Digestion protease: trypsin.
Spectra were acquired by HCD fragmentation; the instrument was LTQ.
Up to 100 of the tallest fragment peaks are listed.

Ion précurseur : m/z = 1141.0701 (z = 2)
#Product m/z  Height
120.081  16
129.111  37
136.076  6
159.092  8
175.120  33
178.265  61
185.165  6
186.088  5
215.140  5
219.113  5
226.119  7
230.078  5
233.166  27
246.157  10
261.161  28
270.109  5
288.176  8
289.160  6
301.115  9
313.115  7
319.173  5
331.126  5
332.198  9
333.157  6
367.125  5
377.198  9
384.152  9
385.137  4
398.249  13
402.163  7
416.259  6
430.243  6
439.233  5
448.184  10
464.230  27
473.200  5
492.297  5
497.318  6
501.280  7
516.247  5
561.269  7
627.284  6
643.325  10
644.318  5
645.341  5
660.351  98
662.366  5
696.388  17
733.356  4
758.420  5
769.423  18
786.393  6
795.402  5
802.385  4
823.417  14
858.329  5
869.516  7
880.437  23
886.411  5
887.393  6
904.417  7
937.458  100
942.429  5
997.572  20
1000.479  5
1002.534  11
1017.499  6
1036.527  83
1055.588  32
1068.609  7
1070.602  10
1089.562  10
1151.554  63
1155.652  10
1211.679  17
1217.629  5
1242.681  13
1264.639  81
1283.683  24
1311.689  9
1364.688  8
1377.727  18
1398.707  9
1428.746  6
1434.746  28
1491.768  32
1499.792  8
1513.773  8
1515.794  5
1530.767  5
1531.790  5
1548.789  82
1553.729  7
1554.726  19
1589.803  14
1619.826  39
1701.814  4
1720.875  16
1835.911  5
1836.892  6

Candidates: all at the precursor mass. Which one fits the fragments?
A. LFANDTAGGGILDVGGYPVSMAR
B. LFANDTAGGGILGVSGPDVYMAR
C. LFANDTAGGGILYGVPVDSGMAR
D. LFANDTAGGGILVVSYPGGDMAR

The answer is A, LFANDTAGGGILDVGGYPVSMAR. Matches among the b and y ions: 24 for A, 18 for B, 18 for C and 18 for D.

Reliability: high
Fragment annotation: 120.081 immonium F, 136.076 immonium Y, 175.120 y(1)+, 186.088 internal AN, 219.113 internal FA, 230.078 internal ND, 233.166 a(2)+, 246.157 y(2)+, 261.161 b(2)+, 301.115 internal AND, 313.115 internal NDT-H2O, 331.126 internal NDT, 332.198 b(3)+, 333.157 internal FAN, 377.198 y(3)+, 402.163 internal ANDT, 448.184 internal FAND, 464.230 y(4)+, 561.269 b(5)+, 643.325 y(6)-NH3+, 660.351 y(6)+, 733.356 b(7)+, 823.417 y(7)+, 880.437 y(8)+, 886.411 b(10)-H2O+, 887.393 b(10)-NH3+, 904.417 b(10)+, 937.458 y(9)+, 1000.479 b(11)-NH3+, 1017.499 b(11)+, 1036.527 y(10)+, 1151.554 y(11)+, 1264.639 y(12)+, 1377.727 y(13)+, 1434.746 y(14)+, 1491.768 y(15)+, 1530.767 y(16)-H2O+, 1548.789 y(16)+, 1619.826 y(17)+, 1701.814 b(18)-NH3+, 1720.875 y(18)+, 1835.911 y(19)+